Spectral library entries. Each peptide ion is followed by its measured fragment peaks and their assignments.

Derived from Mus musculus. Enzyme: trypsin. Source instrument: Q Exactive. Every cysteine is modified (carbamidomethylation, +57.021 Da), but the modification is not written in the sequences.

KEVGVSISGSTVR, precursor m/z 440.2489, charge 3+
ion at 173.129, 774
ion at 175.120, 1681 (y(1))
ion at 187.109, 505 (VS internal)
ion at 222.633, 360 (y(4)-H2O++)
ion at 226.119, 366
ion at 274.188, 421 (y(2))
ion at 339.204, 565 (b(3)-H2O)
ion at 345.176, 438 (SISG internal)
ion at 357.213, 454 (b(3))
ion at 375.236, 453 (y(3))
ion at 414.236, 516 (b(4))
ion at 462.268, 1985 (y(4))
ion at 501.282, 472 (y(5)-H2O)
ion at 513.302, 663 (b(5))
ion at 519.292, 4463 (y(5))
ion at 582.326, 3169 (b(6)-H2O)
ion at 588.312, 672 (y(6)-H2O)
ion at 600.338, 3518 (b(6))
ion at 606.323, 10000 (y(6))
ion at 628.344, 742
ion at 695.408, 554 (b(7)-H2O)
ion at 715.375, 883
ion at 939.848, 544
Estimated probability: 99%

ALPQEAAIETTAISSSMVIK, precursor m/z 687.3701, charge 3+
ion at 130.086, 683 (y(1)-NH3)
ion at 136.075, 433
ion at 147.113, 715 (y(1))
ion at 157.133, 3477 (a(2))
ion at 185.092, 715
ion at 185.129, 549 (b(2))
ion at 195.077, 779
ion at 201.123, 369 (IS internal)
ion at 226.118, 1938 (PQ internal)
ion at 242.186, 414 (y(2)-H2O)
ion at 253.129, 507
ion at 256.128, 439
ion at 260.197, 1624 (y(2))
ion at 267.108, 446
ion at 283.103, 575
ion at 301.129, 742
ion at 327.167, 525
ion at 355.161, 2922 (PQE internal)
ion at 357.213, 618
ion at 359.265, 697 (y(3))
ion at 374.239, 670
ion at 375.133, 661
ion at 398.128, 1331
ion at 405.179, 509 (SSMV internal)
ion at 411.703, 665
ion at 426.198, 1865 (PQEA internal)
ion at 453.221, 4009
ion at 462.227, 1534
ion at 466.192, 489
ion at 474.742, 683
ion at 487.324, 1758
ion at 492.213, 810
ion at 497.235, 3782 (PQEAA internal)
ion at 497.745, 648
ion at 511.213, 561
ion at 577.338, 710 (y(5))
ion at 610.319, 4985 (b(6))
ion at 643.412, 737
ion at 651.316, 531
ion at 664.369, 2131 (y(6))
ion at 681.357, 2349 (b(7))
ion at 730.443, 2275
ion at 739.366, 2275
ion at 751.401, 10000 (y(7))
ion at 811.333, 661
ion at 859.487, 720
ion at 864.486, 6870 (y(8))
ion at 895.253, 581
ion at 935.523, 1981 (y(9))
ion at 936.524, 2177 (y(9) 13C)
ion at 940.376, 3682
ion at 1036.558, 628
ion at 1071.420, 3088
ion at 1089.437, 621
ion at 1098.062, 619
Estimated probability: 99%

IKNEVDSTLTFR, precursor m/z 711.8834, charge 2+
ion at 175.119, 672 (y(1))
ion at 197.165, 190
ion at 226.119, 230
ion at 242.186, 1135 (b(2))
ion at 243.145, 170 (KN internal)
ion at 244.093, 686 (NE internal)
ion at 254.114, 203
ion at 271.140, 375
ion at 343.160, 260 (NEV internal)
ion at 356.229, 752 (b(3))
ion at 383.156, 250
ion at 400.183, 344
ion at 423.234, 291 (y(3))
ion at 451.347, 230
ion at 456.246, 223
ion at 536.320, 242 (y(4))
ion at 573.777, 234
ion at 637.367, 710 (y(5))
ion at 646.828, 366 (y(11)-NH3++)
ion at 655.340, 1676 (y(11)++)
ion at 660.827, 881
ion at 703.370, 627 (precursor-NH3++)
ion at 724.398, 2971 (y(6))
ion at 839.427, 4314 (y(7))
ion at 938.495, 3408 (y(8))
ion at 1049.528, 252 (y(9)-H2O)
ion at 1067.538, 3198 (y(9))
ion at 1164.554, 877 (y(10)-NH3)
ion at 1181.580, 10000 (y(10))
Estimated probability: 99%

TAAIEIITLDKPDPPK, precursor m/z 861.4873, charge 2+
ion at 141.772, 578
ion at 173.092, 2505 (b(2))
ion at 188.038, 605
ion at 244.129, 5732 (b(3))
ion at 244.165, 2747 (y(2))
ion at 341.219, 10000 (y(3))
ion at 468.244, 971 (b(5)-H2O)
ion at 486.256, 1642 (b(5))
ion at 553.302, 891 (y(5))
ion at 670.344, 1604
ion at 783.423, 1010
ion at 909.501, 1044 (y(8))
ion at 1010.554, 2937 (y(9))
ion at 1025.551, 1698
ion at 1123.636, 3940 (y(10))
ion at 1365.769, 1152 (y(12))
ion at 1381.761, 2729 (b(13))
Estimated probability: 99%

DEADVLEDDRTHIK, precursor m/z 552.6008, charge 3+
ion at 130.087, 1448 (y(1)-NH3)
ion at 136.076, 696
ion at 141.102, 311
ion at 143.118, 247
ion at 147.113, 1247 (y(1))
ion at 157.061, 367
ion at 159.113, 1718
ion at 172.061, 606
ion at 175.119, 545
ion at 181.061, 5020
ion at 183.076, 318
ion at 185.056, 508
ion at 185.165, 769
ion at 187.071, 447 (AD internal)
ion at 187.108, 1758 (DV-CO internal)
ion at 199.072, 2101
ion at 215.103, 1272 (DV internal)
ion at 217.082, 10000 (a(2))
ion at 227.066, 335 (b(2)-H2O)
ion at 242.150, 336
ion at 243.135, 396 (LE internal)
ion at 245.077, 7349 (b(2))
ion at 260.197, 1820 (y(2))
ion at 285.157, 351
ion at 286.140, 1462 (ADV internal)
ion at 316.114, 537 (b(3))
ion at 354.710, 456
ion at 363.664, 441
ion at 385.219, 700 (y(6)++)
ion at 411.246, 560
ion at 414.201, 472
ion at 434.206, 411
ion at 470.240, 447
ion at 527.253, 1389
ion at 541.250, 462
ion at 562.772, 2401
ion at 563.797, 2788 (y(9)++)
ion at 564.298, 2935 (y(9)++ 13C)
ion at 576.769, 1164
ion at 611.362, 772
ion at 613.331, 2944 (y(10)++)
ion at 633.310, 721
ion at 654.406, 704 (y(5))
ion at 670.845, 2898 (y(11)++)
ion at 706.363, 5249 (y(12)++)
ion at 708.416, 749
ion at 727.323, 458
ion at 765.440, 743
ion at 769.431, 2505 (y(6))
ion at 801.684, 458
ion at 811.363, 572
ion at 836.474, 455
ion at 839.403, 613
ion at 867.397, 2188
ion at 884.454, 2256 (y(7))
ion at 1013.502, 3560 (y(8))
ion at 1015.477, 1204
ion at 1081.494, 1379
ion at 1126.584, 1990 (y(9))
ion at 1152.528, 1893
Estimated probability: 99%

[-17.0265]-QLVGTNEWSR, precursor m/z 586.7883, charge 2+
ion at 131.082, 157 (GT-CO internal)
ion at 136.076, 160
ion at 141.066, 137 (GT-H2O internal)
ion at 143.118, 204
ion at 157.097, 208 (VG internal)
ion at 158.092, 182 (y(1)-NH3)
ion at 159.076, 260 (GT internal)
ion at 159.092, 250 (W immonium)
ion at 175.119, 1810 (y(1))
ion at 179.112, 188
ion at 183.113, 159
ion at 184.108, 353
ion at 185.165, 245 (LV-CO internal)
ion at 197.129, 849 (a(2))
ion at 210.026, 188
ion at 212.103, 1116
ion at 213.160, 268 (LV internal)
ion at 214.155, 191
ion at 215.139, 199
ion at 216.098, 331 (TN internal)
ion at 216.741, 163
ion at 225.123, 386 (b(2))
ion at 226.082, 179 (NE-H2O internal)
ion at 227.175, 237
ion at 229.155, 3516
ion at 240.134, 324 (VGT-H2O internal)
ion at 243.135, 219
ion at 244.093, 1022 (NE internal)
ion at 245.128, 225
ion at 255.109, 235
ion at 258.145, 198 (VGT internal)
ion at 262.151, 2379 (y(2))
ion at 296.197, 1060 (a(3))
ion at 311.840, 181
ion at 324.191, 934 (b(3))
ion at 331.177, 385
ion at 342.145, 353
ion at 355.160, 341
ion at 359.171, 825
ion at 379.167, 235
ion at 381.213, 255 (b(4))
ion at 402.162, 228 (GTNE internal)
ion at 407.677, 1032
ion at 408.236, 294
ion at 416.191, 1726 (y(7)-H2O++)
ion at 431.203, 699 (y(3)-NH3)
ion at 436.231, 1140
ion at 448.230, 3291 (y(3))
ion at 457.211, 254
ion at 465.724, 1021 (y(8)-H2O++)
ion at 543.221, 286
ion at 559.262, 620 (y(4)-H2O)
ion at 577.274, 2128 (y(4))
ion at 644.375, 255
ion at 673.306, 291 (y(5)-H2O)
ion at 674.291, 992 (y(5)-NH3)
ion at 691.316, 4673 (y(5))
ion at 732.356, 239
ion at 758.413, 990
ion at 790.388, 947
ion at 792.362, 2576 (y(6))
ion at 814.347, 301
ion at 815.351, 340
ion at 831.374, 3320 (y(7)-H2O)
ion at 833.366, 258
ion at 845.435, 262
ion at 849.385, 10000 (y(7))
ion at 871.501, 895
ion at 958.521, 281
Estimated probability: 99%